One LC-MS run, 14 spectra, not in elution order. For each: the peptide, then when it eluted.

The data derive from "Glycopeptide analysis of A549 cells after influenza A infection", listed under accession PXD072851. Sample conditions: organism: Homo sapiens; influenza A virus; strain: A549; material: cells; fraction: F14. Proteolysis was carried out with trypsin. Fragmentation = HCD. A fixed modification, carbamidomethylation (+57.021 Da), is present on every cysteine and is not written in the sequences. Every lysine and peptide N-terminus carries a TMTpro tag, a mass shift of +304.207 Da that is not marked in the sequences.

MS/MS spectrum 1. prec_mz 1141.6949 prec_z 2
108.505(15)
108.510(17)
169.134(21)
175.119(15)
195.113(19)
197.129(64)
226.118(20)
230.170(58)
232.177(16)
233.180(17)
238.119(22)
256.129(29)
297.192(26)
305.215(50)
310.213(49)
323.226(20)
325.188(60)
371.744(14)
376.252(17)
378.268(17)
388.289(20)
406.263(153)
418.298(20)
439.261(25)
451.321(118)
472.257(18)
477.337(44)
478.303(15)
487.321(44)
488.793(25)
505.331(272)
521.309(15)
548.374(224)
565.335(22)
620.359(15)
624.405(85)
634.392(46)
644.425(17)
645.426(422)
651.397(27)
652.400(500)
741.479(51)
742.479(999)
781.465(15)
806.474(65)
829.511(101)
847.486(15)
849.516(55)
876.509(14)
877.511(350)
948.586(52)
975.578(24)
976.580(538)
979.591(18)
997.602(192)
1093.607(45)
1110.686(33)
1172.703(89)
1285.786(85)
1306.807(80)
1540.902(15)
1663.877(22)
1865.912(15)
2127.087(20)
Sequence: TVFPGAVPVLPASPPPK
Estimated confidence: secure, 99%
Lower-ranked matches: nothing close
Matched peaks: [(169.13, "VP-28 internal"), (195.11, "PP internal"), (197.13, "VP internal"), (226.12, "PGA internal"), (238.12, "PAS-18 internal"), (256.13, "PAS internal"), (305.22, "tag ion"), (310.21, "PVL internal"), (325.19, "PGAV internal"), (378.27, "a1"), (406.26, "b1"), (451.32, "y1"), (477.34, "a2"), (478.30, "PVLPA internal"), (487.32, "b2-18"), (505.33, "b2"), (521.31, "PGAVPV internal"), (548.37, "y2"), (565.34, "PVLPAS internal"), (624.41, "a3"), (634.39, "b3-18"), (645.43, "y3"), (652.40, "b3"), (742.48, "y4"), (806.47, "b5"), (829.51, "y5"), (849.52, "a6"), (877.51, "b6"), (948.59, "a7"), (976.58, "b7"), (979.59, "y7-18"), (997.60, "y7"), (1110.69, "y8"), (1172.70, "b9"), (1285.79, "b10"), (1306.81, "y10"), (1540.90, "b13")]
Retention time: 102.7 min

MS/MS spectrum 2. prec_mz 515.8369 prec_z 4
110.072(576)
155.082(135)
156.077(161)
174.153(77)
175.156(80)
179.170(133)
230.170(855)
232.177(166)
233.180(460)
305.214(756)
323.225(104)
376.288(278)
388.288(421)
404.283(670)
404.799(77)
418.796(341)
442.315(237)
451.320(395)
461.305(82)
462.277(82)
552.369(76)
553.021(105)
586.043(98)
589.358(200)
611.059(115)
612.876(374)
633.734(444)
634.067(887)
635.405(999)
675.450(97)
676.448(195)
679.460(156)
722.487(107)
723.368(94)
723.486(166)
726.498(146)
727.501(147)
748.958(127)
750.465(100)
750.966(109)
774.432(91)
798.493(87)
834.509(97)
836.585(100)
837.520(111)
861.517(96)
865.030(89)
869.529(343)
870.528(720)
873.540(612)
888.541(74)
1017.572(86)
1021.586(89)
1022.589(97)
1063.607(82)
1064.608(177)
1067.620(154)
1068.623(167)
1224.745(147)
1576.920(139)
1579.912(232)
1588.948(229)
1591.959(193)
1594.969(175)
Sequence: VKPEDKK
Estimated confidence: secure, 98%
Lower-ranked matches: nothing close
Matched peaks: [(305.21, "tag ion"), (376.29, "a1"), (404.28, "b1"), (418.80, "b2(2+)"), (442.32, "y2(2+)"), (451.32, "y1"), (553.02, "y6(3+)"), (589.36, "b5(2+)"), (612.88, "y5(2+)"), (836.59, "b2"), (1224.75, "y5")]
Retention time: 30.6 min

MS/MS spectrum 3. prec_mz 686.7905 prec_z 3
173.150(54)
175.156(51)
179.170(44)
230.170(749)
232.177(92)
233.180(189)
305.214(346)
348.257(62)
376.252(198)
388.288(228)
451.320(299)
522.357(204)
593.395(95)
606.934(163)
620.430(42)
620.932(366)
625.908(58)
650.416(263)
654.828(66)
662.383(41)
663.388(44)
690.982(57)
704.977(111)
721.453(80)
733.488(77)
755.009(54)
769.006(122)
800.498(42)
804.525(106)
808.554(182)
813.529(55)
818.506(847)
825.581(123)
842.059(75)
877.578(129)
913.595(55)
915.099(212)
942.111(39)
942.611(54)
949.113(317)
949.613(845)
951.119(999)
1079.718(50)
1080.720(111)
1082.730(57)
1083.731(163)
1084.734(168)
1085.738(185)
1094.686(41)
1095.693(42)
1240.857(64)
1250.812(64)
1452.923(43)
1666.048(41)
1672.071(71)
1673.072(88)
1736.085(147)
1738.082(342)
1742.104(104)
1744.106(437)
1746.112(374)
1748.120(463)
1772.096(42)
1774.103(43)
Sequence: AKKPAGAAK
Estimated confidence: secure, 99%
Lower-ranked matches: nothing close
Matched peaks: [(305.21, "tag ion"), (348.26, "a1"), (376.25, "b1"), (451.32, "y1"), (522.36, "y2"), (593.40, "y3"), (620.93, "b3(2+)"), (625.91, "y7(2+)"), (650.42, "y4"), (704.98, "b5(2+)"), (721.45, "y5"), (733.49, "b6(2+)"), (769.01, "b7(2+)"), (804.53, "b8(2+)"), (808.55, "b2"), (818.51, "y6"), (842.06, "y8(2+)"), (1240.86, "b3"), (1250.81, "y7")]
Retention time: 24.7 min

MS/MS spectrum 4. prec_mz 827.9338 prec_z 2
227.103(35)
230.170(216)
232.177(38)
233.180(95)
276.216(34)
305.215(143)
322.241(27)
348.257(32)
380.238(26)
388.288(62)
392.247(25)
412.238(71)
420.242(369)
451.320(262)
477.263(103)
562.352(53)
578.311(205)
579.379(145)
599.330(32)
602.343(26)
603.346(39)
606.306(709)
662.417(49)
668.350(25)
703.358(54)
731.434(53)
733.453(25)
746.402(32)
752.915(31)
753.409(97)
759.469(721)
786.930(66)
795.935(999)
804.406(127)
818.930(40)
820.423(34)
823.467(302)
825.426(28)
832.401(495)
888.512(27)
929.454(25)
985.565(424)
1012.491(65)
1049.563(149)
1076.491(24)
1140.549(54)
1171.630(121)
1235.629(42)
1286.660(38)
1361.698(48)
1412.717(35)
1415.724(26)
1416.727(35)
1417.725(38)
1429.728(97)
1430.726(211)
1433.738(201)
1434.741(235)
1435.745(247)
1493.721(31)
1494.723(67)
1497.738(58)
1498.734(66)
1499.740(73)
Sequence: DGEPEPM(+15.99)QK
Estimated confidence: secure, 99%
Lower-ranked matches: nothing close
Matched peaks: [(305.22, "tag ion"), (380.24, "y4-64(2+)"), (392.25, "a1"), (412.24, "y4(2+)"), (420.24, "b1"), (451.32, "y1"), (477.26, "b2"), (562.35, "y2-17"), (578.31, "a3"), (579.38, "y2"), (606.31, "b3"), (662.42, "y3-64"), (703.36, "b4"), (759.47, "y4-64"), (795.94, "precursor-64(2+)"), (804.41, "a5"), (818.93, "precursor-18(2+)"), (823.47, "y4"), (832.40, "b5"), (888.51, "y5-64"), (929.45, "b6"), (985.57, "y6-64"), (1012.49, "b7-64"), (1049.56, "y6"), (1076.49, "b7"), (1140.55, "b8-64"), (1171.63, "y8-64"), (1235.63, "y8")]
Retention time: 22.7 min

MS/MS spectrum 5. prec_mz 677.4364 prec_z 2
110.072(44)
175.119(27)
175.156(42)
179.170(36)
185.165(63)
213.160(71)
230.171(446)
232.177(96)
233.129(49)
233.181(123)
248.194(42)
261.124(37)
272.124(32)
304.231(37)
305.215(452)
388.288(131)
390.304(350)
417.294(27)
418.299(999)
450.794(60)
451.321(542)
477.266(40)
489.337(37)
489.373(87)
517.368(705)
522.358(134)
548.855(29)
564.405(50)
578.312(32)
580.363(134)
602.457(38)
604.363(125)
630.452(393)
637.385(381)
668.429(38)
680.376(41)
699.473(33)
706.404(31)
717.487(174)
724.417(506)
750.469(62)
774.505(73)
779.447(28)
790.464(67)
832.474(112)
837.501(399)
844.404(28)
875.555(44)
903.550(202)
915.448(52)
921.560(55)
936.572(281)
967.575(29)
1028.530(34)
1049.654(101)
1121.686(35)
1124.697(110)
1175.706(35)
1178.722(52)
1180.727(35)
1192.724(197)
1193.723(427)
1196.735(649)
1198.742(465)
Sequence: LVLSGEK
Estimated confidence: secure, 99%
Lower-ranked matches: nothing close
Matched peaks: [(185.17, "VL-28 internal"), (213.16, "VL internal"), (305.22, "tag ion"), (390.30, "a1"), (418.30, "b1"), (451.32, "y1"), (489.37, "a2"), (517.37, "b2"), (580.36, "y2"), (602.46, "a3"), (630.45, "b3"), (637.39, "y3"), (668.43, "precursor-18(2+)"), (699.47, "b4-18"), (706.40, "y4-18"), (717.49, "b4"), (724.42, "y4"), (774.51, "b5"), (837.50, "y5"), (875.56, "a6"), (903.55, "b6"), (936.57, "y6")]
Retention time: 59.9 min

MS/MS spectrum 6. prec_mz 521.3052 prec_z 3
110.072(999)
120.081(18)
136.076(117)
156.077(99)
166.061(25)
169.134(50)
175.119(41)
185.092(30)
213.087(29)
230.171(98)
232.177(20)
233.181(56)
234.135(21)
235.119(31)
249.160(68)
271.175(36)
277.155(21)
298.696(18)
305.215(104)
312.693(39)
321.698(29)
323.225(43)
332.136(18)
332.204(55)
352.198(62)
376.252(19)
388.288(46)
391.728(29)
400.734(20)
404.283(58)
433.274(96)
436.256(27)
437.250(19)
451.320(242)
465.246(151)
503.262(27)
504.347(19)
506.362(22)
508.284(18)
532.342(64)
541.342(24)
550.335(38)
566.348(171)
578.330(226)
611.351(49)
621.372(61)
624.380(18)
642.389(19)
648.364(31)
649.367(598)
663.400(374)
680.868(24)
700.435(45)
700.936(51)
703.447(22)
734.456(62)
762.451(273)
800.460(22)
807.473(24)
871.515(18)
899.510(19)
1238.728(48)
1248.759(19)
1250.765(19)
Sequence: CLAIHPDK
Estimated confidence: secure, 99%
Lower-ranked matches: nothing close
Matched peaks: [(110.07, "imm. H"), (185.09, "PD-28 internal"), (213.09, "PD internal"), (235.12, "HP internal"), (305.22, "tag ion"), (332.20, "y3(2+)"), (391.73, "y4-18(2+)"), (400.73, "y4(2+)"), (437.25, "a1"), (451.32, "y1"), (465.25, "b1"), (550.34, "a2"), (566.35, "y2"), (578.33, "b2"), (621.37, "a3"), (649.37, "b3"), (663.40, "y3"), (734.46, "a4"), (762.45, "b4"), (800.46, "y4"), (871.52, "a5"), (899.51, "b5")]
Retention time: 43.1 min

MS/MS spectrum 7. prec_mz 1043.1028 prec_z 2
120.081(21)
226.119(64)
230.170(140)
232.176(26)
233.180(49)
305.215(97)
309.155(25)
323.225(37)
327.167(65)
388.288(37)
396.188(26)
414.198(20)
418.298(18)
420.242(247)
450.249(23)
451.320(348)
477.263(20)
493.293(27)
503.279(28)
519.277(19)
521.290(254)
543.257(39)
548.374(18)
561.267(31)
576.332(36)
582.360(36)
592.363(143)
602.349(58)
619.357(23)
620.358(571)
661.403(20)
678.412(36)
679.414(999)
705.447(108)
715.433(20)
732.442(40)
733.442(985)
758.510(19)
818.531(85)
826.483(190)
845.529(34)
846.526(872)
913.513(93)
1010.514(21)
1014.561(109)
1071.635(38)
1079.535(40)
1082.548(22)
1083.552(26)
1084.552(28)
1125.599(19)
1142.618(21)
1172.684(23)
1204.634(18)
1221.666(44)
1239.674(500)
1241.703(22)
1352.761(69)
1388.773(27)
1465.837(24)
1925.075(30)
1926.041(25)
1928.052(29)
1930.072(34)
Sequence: DTVLLPQTSFPMK
Estimated confidence: secure, 99%
Lower-ranked matches: nothing close
Matched peaks: [(120.08, "imm. F"), (226.12, "PQ internal"), (305.22, "tag ion"), (309.16, "PQT-18 internal"), (327.17, "PQT internal"), (414.20, "PQTS internal"), (420.24, "b1"), (451.32, "y1"), (493.29, "a2"), (503.28, "b2-18"), (521.29, "b2"), (561.27, "PQTSF internal"), (582.36, "y2"), (592.36, "a3"), (602.35, "b3-18"), (620.36, "b3"), (661.40, "y3-18"), (679.41, "y3"), (705.45, "a4"), (715.43, "b4-18"), (733.44, "b4"), (818.53, "a5"), (826.48, "y4"), (846.53, "b5"), (913.51, "y5"), (1014.56, "y6"), (1071.64, "b7"), (1125.60, "y7-17"), (1142.62, "y7"), (1172.68, "b8"), (1221.67, "y8-18"), (1239.67, "y8"), (1241.70, "b9-18"), (1352.76, "y9"), (1388.77, "b10-18"), (1465.84, "y10")]
Retention time: 100.5 min

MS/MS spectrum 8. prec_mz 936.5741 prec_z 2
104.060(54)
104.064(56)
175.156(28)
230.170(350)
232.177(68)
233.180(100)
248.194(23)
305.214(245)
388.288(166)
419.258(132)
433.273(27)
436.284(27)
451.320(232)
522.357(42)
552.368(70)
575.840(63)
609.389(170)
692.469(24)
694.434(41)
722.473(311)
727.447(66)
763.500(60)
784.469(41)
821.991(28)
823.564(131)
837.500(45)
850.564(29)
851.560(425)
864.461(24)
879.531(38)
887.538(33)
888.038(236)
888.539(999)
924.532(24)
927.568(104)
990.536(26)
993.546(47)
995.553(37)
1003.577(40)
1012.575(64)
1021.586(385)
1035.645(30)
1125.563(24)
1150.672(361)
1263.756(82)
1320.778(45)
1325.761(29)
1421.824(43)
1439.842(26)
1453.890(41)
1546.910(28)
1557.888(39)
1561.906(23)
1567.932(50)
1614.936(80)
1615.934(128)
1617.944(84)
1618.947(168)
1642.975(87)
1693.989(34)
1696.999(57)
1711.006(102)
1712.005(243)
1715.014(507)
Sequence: NKPSDLGTK
Estimated confidence: secure, 99%
Lower-ranked matches: nothing close
Matched peaks: [(305.21, "tag ion"), (419.26, "b1"), (451.32, "y1"), (552.37, "y2"), (575.84, "b5(2+)"), (609.39, "y3"), (722.47, "y4"), (727.45, "y8(2+)"), (823.56, "a2"), (837.50, "y5"), (851.56, "b2"), (924.53, "y6"), (927.57, "precursor-18(2+)"), (1003.58, "y7-18"), (1021.59, "y7"), (1035.65, "b4"), (1150.67, "b5"), (1263.76, "b6"), (1320.78, "b7"), (1421.82, "b8"), (1453.89, "y8")]
Retention time: 35.3 min

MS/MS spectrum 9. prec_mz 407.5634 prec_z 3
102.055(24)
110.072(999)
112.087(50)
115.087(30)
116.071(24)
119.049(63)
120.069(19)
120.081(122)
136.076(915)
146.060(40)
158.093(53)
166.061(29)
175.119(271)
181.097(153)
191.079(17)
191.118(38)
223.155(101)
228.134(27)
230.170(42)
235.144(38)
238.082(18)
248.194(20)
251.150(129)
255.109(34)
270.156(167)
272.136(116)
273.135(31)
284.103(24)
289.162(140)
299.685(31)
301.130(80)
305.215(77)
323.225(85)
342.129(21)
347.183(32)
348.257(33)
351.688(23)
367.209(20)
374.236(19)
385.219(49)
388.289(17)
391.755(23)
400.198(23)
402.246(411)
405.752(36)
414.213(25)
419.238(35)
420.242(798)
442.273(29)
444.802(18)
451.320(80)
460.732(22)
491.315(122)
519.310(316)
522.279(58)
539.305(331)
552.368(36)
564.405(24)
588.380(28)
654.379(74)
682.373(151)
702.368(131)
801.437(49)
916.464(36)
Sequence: DVYHLNR
Estimated confidence: secure, 99%
Lower-ranked matches: nothing close
Matched peaks: [(110.07, "imm. H"), (112.09, "imm. R-17"), (136.08, "imm. Y"), (158.09, "y1-17"), (175.12, "y1"), (223.16, "HL-28 internal"), (228.13, "LN internal"), (251.15, "HL internal"), (270.16, "y4(2+)"), (272.14, "y2-17"), (273.14, "YH-28 internal"), (289.16, "y2"), (301.13, "YH internal"), (305.22, "tag ion"), (351.69, "y5(2+)"), (385.22, "y3-17"), (400.20, "VYH internal"), (402.25, "y3"), (414.21, "YHL internal"), (420.24, "b1"), (491.32, "a2"), (519.31, "b2"), (522.28, "y4-17"), (539.31, "y4"), (654.38, "a3"), (682.37, "b3"), (702.37, "y5"), (801.44, "y6")]
Retention time: 27.1 min

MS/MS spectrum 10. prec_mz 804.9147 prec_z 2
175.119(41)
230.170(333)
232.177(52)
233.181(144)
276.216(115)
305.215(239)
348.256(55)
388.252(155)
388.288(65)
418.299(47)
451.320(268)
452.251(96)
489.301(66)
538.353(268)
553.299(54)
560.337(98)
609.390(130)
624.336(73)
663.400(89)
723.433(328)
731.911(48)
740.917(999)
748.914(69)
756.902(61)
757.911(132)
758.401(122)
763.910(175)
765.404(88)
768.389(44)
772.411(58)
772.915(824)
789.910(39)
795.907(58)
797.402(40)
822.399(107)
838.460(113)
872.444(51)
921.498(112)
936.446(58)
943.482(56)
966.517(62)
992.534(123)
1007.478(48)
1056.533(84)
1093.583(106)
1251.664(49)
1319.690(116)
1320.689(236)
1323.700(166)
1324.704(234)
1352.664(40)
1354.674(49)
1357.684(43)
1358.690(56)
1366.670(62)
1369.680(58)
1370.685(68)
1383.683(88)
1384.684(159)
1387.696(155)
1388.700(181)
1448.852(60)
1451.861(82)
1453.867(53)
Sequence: M(+15.99)TAM(+15.99)DNASK
Estimated confidence: secure, 99%
Lower-ranked matches: nothing close
Matched peaks: [(305.22, "tag ion"), (451.32, "y1"), (452.25, "b1"), (489.30, "b2-64"), (538.35, "y2"), (553.30, "b2"), (560.34, "b3-64"), (609.39, "y3"), (624.34, "b3"), (723.43, "y4"), (772.92, "precursor-64(2+)"), (795.91, "precursor-18(2+)"), (822.40, "b5-64"), (838.46, "y5"), (921.50, "y6-64"), (936.45, "b6-64"), (992.53, "y7-64"), (1007.48, "b7-64"), (1056.53, "y7"), (1093.58, "y8-64")]
Retention time: 42.0 min

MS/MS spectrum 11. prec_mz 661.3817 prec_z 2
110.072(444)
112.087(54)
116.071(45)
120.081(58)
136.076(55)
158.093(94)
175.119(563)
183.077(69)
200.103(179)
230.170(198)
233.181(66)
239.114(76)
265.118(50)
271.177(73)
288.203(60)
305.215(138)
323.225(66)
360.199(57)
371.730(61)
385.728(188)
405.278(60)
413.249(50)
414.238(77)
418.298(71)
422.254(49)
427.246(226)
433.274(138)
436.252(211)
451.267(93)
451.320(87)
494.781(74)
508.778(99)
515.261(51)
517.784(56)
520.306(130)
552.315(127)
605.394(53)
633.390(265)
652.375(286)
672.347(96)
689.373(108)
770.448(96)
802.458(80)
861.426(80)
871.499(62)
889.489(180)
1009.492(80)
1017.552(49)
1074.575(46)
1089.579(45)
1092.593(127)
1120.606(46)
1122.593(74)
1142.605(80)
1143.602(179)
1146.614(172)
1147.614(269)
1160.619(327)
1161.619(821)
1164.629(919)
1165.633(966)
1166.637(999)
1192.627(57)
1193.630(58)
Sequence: QSLHTYLR
Estimated confidence: secure, 99%
Lower-ranked matches: nothing close
Matched peaks: [(110.07, "imm. H"), (112.09, "imm. R-17"), (136.08, "imm. Y"), (158.09, "y1-17"), (175.12, "y1"), (271.18, "y2-17"), (288.20, "y2"), (305.22, "tag ion"), (385.73, "b4(2+)"), (405.28, "a1"), (427.25, "b5-18(2+)"), (433.27, "b1"), (436.25, "b5(2+)"), (451.27, "y3"), (508.78, "b6-18(2+)"), (515.26, "LHTY internal"), (517.78, "b6(2+)"), (520.31, "b2"), (552.32, "y4"), (605.39, "a3"), (633.39, "b3"), (652.38, "precursor-18(2+)"), (672.35, "y5-17"), (689.37, "y5"), (770.45, "b4"), (802.46, "y6"), (871.50, "b5"), (889.49, "y7")]
Retention time: 33.9 min

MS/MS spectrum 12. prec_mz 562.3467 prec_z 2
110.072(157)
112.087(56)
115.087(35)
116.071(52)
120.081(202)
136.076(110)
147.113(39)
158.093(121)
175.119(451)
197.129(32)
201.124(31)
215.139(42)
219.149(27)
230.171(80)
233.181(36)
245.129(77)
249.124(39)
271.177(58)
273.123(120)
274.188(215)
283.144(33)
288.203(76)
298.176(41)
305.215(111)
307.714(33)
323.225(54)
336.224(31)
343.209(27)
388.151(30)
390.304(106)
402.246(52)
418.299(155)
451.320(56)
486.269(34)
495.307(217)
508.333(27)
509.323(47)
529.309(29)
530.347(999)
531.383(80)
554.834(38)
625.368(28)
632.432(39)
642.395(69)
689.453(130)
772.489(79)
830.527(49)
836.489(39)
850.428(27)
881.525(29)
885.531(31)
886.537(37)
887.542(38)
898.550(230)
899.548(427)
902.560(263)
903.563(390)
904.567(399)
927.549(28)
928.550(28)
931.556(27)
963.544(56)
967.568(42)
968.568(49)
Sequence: ILTGM(+15.99)LR
Estimated confidence: secure, 99%
Lower-ranked matches: nothing close
Matched peaks: [(112.09, "imm. R-17"), (158.09, "y1-17"), (175.12, "y1"), (271.18, "y2-17"), (288.20, "y2"), (305.22, "tag ion"), (390.30, "a1"), (418.30, "b1"), (529.31, "y5-64"), (530.35, "precursor-64(2+)"), (531.38, "b2"), (632.43, "b3"), (642.40, "y6-64"), (689.45, "b4"), (772.49, "b5-64"), (836.49, "b5"), (931.56, "b6-18")]
Retention time: 59.0 min

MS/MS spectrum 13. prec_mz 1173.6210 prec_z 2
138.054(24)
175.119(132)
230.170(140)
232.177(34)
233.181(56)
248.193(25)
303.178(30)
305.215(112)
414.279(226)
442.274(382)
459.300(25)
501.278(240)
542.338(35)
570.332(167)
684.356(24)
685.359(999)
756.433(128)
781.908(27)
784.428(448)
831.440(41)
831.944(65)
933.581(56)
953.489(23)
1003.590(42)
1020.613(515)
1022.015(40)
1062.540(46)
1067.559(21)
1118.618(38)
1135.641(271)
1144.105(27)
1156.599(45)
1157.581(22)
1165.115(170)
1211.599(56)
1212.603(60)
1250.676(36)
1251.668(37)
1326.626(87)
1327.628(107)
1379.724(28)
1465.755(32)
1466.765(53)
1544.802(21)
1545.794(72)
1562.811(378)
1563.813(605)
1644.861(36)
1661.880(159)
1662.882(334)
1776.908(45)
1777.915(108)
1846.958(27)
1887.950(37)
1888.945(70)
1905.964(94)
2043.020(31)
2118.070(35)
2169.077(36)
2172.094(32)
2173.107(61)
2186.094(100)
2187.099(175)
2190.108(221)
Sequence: HQDVPSQDDSKPTQR
Estimated confidence: secure, 99%
Lower-ranked matches: nothing close
Matched peaks: [(175.12, "y1"), (303.18, "y2"), (305.22, "tag ion"), (414.28, "a1"), (442.27, "b1"), (501.28, "y4"), (542.34, "a2"), (570.33, "b2"), (685.36, "b3"), (756.43, "a4"), (781.91, "y11(2+)"), (784.43, "b4"), (831.44, "y12(2+)"), (831.94, "y12(2+) isotope"), (933.58, "y5"), (1003.59, "y6-17"), (1020.61, "y6"), (1118.62, "y7-17"), (1135.64, "y7"), (1165.12, "precursor-17(2+)"), (1211.60, "b8"), (1212.60, "b8 isotope"), (1250.68, "y8"), (1326.63, "b9"), (1327.63, "b9 isotope"), (1465.76, "y10"), (1466.77, "y10 isotope"), (1544.80, "y11-18"), (1545.79, "y11-17"), (1562.81, "y11"), (1563.81, "y11 isotope"), (1644.86, "y12-17"), (1661.88, "y12"), (1776.91, "y13"), (1887.95, "y14-17"), (1888.95, "y14-17 isotope")]
Retention time: 19.0 min

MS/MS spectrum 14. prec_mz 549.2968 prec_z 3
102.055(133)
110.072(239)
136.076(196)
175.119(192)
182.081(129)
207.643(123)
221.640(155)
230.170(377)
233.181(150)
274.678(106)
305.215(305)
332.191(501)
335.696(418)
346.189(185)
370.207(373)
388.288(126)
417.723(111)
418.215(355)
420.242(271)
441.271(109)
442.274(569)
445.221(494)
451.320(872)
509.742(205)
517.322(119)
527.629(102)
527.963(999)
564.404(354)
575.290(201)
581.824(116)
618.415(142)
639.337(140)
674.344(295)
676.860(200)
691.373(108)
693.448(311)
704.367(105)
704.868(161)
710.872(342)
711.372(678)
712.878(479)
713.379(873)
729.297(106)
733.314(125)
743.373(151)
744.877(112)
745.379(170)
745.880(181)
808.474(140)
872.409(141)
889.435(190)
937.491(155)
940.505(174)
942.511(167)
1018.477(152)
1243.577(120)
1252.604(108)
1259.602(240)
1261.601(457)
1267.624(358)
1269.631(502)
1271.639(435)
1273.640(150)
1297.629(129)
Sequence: DRDM(+15.99)DELK
Estimated confidence: secure, 99%
Lower-ranked matches: nothing close
Matched peaks: [(102.06, "imm. E"), (305.22, "tag ion"), (346.19, "b3(2+)"), (420.24, "b1"), (451.32, "y1"), (527.96, "precursor-64(3+)"), (564.40, "y2"), (674.34, "b3-17"), (691.37, "b3"), (693.45, "y3"), (808.47, "y4"), (889.44, "b5-64"), (1018.48, "b6-64")]
Retention time: 24.8 min